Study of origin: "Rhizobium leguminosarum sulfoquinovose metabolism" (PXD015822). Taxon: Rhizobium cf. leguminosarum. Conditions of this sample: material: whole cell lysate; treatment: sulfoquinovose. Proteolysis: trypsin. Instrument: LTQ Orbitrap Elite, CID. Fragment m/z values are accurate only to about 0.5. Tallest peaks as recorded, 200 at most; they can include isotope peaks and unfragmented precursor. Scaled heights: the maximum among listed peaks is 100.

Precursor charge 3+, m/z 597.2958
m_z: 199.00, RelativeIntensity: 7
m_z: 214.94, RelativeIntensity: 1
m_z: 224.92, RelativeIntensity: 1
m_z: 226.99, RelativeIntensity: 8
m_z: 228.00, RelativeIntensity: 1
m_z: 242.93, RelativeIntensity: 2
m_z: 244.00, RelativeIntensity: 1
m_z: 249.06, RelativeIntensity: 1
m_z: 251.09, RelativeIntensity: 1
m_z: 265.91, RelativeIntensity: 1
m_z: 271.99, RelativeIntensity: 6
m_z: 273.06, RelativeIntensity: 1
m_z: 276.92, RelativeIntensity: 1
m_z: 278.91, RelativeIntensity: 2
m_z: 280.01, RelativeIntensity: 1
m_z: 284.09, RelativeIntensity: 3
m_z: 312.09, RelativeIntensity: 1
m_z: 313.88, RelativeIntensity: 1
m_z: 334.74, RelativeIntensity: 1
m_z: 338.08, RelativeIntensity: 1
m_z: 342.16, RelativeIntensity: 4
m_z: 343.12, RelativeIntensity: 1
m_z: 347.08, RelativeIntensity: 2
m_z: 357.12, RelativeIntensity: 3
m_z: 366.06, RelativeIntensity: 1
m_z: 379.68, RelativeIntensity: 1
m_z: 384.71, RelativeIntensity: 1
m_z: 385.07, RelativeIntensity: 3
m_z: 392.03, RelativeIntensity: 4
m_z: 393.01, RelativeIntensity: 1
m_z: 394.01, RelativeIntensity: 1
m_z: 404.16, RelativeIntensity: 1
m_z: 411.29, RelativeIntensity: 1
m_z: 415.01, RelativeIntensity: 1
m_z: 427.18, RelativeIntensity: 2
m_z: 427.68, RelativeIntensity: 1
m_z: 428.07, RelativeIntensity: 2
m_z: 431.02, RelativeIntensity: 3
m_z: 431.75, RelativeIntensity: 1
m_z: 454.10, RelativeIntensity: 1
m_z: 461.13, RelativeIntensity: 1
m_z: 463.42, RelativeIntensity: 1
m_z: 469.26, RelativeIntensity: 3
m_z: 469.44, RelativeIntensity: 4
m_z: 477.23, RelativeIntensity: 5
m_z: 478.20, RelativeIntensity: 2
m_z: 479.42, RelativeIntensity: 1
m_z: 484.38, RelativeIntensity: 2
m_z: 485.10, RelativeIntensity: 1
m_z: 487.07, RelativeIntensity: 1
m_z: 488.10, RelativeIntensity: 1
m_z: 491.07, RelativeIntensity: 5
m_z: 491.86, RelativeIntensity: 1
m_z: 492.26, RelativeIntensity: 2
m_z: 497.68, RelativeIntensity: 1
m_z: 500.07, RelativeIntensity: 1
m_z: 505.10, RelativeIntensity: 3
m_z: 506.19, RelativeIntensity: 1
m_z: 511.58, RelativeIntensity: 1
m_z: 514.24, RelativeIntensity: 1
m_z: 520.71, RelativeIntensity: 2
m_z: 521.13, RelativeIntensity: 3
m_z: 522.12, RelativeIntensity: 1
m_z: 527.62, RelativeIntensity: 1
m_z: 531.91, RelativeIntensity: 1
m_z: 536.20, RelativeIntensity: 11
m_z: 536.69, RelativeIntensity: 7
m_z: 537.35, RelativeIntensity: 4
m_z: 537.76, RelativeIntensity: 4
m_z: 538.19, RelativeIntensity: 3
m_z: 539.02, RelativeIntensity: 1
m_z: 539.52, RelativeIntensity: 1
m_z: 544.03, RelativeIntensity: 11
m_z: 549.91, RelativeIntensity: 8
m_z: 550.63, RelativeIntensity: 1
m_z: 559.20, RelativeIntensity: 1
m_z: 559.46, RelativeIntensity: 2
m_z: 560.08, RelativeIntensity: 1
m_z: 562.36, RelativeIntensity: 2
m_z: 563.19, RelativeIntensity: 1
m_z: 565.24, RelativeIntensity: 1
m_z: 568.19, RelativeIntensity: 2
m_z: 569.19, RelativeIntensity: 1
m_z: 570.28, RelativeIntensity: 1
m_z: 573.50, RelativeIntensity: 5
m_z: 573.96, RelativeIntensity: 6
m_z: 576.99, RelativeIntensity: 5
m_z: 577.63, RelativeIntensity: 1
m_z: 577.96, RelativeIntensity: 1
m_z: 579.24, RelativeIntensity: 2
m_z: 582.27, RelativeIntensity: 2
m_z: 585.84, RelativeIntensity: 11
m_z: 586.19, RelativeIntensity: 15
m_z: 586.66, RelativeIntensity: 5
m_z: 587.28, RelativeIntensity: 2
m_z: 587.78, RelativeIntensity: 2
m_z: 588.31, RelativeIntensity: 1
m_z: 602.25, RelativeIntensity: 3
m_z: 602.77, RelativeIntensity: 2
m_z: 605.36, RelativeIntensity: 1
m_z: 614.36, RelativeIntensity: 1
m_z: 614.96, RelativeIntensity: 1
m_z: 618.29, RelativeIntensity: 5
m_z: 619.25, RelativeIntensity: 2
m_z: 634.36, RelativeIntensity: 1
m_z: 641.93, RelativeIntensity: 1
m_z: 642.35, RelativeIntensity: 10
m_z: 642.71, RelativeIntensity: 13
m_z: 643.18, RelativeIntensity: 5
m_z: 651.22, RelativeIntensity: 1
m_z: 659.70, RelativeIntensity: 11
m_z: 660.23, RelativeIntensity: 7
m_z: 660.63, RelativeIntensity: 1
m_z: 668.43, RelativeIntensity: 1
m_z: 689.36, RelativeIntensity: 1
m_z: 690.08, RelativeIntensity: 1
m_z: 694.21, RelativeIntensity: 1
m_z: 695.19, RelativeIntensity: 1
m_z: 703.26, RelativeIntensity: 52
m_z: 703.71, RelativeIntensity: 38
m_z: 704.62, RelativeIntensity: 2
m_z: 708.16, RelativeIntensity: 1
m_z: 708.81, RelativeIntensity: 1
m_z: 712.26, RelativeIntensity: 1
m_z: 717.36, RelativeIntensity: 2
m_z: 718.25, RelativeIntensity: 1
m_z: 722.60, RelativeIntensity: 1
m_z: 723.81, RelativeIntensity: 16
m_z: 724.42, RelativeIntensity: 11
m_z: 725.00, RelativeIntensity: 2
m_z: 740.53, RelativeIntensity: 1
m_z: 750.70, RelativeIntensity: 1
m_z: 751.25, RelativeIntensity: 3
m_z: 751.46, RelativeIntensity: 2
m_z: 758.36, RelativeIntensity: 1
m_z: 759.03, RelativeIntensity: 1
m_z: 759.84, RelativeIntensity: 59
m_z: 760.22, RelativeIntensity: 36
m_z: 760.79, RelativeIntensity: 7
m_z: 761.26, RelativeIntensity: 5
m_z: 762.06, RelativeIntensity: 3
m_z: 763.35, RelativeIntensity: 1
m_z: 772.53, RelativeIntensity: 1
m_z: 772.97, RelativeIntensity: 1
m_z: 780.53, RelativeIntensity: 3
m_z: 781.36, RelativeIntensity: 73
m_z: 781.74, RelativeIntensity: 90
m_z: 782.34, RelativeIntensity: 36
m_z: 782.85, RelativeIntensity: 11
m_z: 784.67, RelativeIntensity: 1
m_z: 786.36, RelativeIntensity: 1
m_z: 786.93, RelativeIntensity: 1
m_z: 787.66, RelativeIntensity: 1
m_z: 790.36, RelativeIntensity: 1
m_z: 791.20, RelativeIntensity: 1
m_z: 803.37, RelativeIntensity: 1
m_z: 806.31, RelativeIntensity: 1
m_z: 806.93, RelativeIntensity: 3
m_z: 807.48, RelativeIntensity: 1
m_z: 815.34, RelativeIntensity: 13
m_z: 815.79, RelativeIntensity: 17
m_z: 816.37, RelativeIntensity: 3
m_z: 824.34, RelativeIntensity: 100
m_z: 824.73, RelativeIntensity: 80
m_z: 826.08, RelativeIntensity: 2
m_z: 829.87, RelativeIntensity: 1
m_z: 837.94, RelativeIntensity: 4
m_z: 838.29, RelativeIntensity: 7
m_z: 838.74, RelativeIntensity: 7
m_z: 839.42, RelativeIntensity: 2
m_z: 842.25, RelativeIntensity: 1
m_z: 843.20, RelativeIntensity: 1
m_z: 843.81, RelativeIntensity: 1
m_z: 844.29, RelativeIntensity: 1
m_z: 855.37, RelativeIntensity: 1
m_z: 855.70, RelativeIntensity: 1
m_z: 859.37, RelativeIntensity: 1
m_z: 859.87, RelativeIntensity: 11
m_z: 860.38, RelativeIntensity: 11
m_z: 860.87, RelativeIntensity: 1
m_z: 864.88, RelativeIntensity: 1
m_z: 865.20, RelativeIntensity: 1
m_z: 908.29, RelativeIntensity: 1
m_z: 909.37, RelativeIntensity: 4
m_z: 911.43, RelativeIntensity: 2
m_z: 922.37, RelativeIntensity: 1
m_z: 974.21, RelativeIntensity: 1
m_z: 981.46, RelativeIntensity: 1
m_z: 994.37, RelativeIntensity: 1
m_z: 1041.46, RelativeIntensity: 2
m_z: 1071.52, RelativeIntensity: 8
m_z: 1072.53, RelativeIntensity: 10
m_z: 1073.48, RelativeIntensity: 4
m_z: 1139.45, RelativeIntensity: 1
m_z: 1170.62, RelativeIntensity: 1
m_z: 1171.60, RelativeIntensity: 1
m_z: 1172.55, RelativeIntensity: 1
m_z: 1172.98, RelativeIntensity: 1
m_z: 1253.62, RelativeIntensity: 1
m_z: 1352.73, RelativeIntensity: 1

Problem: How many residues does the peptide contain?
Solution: Length: 16 residues.

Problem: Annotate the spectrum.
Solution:
* 271.99 = b3
* 385.07 = b4
* 544.03 = y14-H2O 3+
* 602.25 = y10 2+
* 659.70 = y11 2+
* 703.26 = y12 2+
* 759.84 = y13 2+
* 815.34 = y14-H2O 2+
* 824.34 = y14 2+
* 859.87 = y15 2+

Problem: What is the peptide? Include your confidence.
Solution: AAELSDYWADALHSLK
Estimated confidence: confident

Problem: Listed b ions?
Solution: b3 and b4.